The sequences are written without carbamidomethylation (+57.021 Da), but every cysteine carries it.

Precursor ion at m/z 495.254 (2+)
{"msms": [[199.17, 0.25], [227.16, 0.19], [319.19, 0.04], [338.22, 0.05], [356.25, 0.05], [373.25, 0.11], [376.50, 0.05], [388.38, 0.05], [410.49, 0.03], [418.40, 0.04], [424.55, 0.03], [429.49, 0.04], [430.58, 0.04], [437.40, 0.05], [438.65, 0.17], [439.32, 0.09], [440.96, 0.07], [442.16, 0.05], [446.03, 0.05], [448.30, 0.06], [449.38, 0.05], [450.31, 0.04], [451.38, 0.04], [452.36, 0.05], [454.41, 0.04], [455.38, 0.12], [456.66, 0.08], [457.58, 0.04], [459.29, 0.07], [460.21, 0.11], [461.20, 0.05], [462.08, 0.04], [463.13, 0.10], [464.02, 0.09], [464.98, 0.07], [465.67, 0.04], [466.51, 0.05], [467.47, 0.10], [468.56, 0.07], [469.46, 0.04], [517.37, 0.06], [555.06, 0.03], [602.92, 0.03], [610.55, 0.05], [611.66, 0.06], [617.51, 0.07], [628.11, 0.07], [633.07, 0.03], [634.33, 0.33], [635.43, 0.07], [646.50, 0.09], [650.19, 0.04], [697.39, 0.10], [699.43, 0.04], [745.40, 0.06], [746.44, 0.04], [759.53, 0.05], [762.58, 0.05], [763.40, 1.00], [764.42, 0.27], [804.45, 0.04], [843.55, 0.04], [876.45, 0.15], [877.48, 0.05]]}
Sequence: ILEM(ox)NPEK 98%
Modified residues: oxidation on M4; Molecular formula: C42H72N10O15S; Bonds covered: 5 of 7; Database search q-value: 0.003; Taxon: Arabidopsis thaliana; Neutral mass: 988.493 Da
Peak annotations: 199.17 a2 | 227.16 b2 | 338.22 b3-18 | 373.25 y3 | 438.65 y7^2+ | 634.33 y5 | 635.43 y5 M+1 | 697.39 b6-17 | 745.40 y6-18 | 763.40 y6 | 764.42 y6 M+1 | 843.55 b7 | 876.45 y7 | 877.48 y7 M+1

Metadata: Derived from Arabidopsis thaliana. The proteins were cleaved with trypsin. Which instrument and fragmentation? LTQ Orbitrap Velos and CID. The fragment scans are low resolution (about ±0.5 m/z).